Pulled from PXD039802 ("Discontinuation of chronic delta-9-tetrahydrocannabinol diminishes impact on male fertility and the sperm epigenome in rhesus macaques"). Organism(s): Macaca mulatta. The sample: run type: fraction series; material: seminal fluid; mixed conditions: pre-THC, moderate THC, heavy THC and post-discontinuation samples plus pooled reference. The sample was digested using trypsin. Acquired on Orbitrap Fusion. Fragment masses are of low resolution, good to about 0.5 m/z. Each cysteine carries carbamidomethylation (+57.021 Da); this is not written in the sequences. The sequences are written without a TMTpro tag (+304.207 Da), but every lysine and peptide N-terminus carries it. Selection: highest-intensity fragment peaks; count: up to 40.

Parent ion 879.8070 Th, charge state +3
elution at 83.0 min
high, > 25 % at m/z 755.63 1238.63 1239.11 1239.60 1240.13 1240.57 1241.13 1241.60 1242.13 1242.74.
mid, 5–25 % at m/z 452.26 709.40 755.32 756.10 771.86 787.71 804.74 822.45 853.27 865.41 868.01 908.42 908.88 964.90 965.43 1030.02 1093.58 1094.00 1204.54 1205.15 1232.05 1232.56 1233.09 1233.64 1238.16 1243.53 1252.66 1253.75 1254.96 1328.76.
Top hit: FQELGSETLTSEEFQKR (90%)
Modifications: only the fixed ones
Error: +1.8 ppm
Intensity explained: 14%
Backbone bonds with an ion: 7 of 16
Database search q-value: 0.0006
Order taken from the database: G5-E7, T8-L9, T10-K16
Peak annotations:
b1	452.26
b3	709.40
y10 2+	771.86
b4	822.45
y13 2+	908.88
y14 2+	965.43
y15 2+	1030.02
y16 2+	1094.00
b16 2+	1232.56
y8	1328.76